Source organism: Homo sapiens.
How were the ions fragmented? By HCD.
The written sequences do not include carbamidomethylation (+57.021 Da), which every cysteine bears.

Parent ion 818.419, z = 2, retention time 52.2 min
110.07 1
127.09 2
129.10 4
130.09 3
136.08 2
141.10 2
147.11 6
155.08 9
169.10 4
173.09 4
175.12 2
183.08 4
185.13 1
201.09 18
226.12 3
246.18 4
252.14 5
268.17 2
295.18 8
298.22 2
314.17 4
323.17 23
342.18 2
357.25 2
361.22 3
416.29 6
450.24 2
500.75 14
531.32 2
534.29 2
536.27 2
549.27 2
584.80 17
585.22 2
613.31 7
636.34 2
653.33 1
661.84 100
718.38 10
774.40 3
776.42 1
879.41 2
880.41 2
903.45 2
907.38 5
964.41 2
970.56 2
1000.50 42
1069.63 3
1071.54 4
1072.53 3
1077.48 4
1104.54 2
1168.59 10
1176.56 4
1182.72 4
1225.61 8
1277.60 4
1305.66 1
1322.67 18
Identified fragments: 147.11 is y1 | 246.18 is y2 | 416.29 is y4 | 531.32 is y5 | 774.40 is y7 | 903.45 is y8 | 1000.50 is y9 | 500.75 is y9++ | 1071.54 is y10 | 536.27 is y10++ | 1168.59 is y11 | 584.80 is y11++ | 1225.61 is y12 | 613.31 is y12++ | 1322.67 is y13 | 661.84 is y13++ | 718.38 is y14++ | 201.09 is b2 | 314.17 is b3 | 636.34 is b7 | 129.10 is y1-H2O | 130.09 is y1-NH3 | 653.33 is y13-NH3++ | 183.08 is b2-H2O | 450.24 is b5-H2O | 173.09 is a2 | 127.09 is internal PG-CO | 141.10 is internal PA-CO | 155.08 is internal PG | 169.10 is internal PA | 185.13 is internal AL | 226.12 is internal GPA | 252.14 is internal PGP | 268.17 is internal LPG | 323.17 is internal PGPA | 549.27 is internal PGPAPE | 585.22 is internal PENED
Candidate: EALPGPAPENEDGLVK
ID confidence: secure
Alternatives: none found
PTMs: none | Cleavages seen: 12 of 15 | Protein's organism: Homo sapiens